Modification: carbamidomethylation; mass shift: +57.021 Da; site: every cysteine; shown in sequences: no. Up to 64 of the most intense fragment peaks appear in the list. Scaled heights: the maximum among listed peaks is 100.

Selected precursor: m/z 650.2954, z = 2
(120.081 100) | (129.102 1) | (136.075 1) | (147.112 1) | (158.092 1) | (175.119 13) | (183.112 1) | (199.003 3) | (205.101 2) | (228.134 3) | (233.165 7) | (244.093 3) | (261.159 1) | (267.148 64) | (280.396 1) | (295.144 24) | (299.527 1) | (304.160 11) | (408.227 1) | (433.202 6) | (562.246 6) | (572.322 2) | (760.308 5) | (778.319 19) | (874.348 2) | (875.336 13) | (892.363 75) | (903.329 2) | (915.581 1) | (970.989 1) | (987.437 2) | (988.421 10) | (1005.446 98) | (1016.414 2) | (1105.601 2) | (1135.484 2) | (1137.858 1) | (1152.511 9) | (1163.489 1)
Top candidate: FFLNESEEER
How sure: 0.99
Competing matches: none close
Modified residues: none; Elemental formula: C57H82N14O21; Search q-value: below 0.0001; Precursor neutral mass: 1298.576 Da; Order not fixed by the main ion series: E5-S6
Identified fragments:
Imm-F	120.081
y1-NH3+	158.092
y1+	175.119
internal-LN	228.134
internal-FL-CO	233.165
internal-NE	244.093
internal-FL	261.159
a2+	267.148
b2+	295.144
y2+	304.160
b3+	408.227
y3+	433.202
y4+	562.246
y6-H2O+	760.308
y6+	778.319
y7-H2O+	874.348
y7-NH3+	875.336
y7+	892.363
y8-H2O+	987.437
y8-NH3+	988.421
y8+	1005.446
y9-NH3+	1135.484
y9+	1152.511

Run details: The sample was prepared from Schistosoma mansoni. The sample: material: esophageal fragment of adult worm; time: adult, 45 days after mouse infection. Enzyme: trypsin. What were the spectra measured on? Q Exactive HF.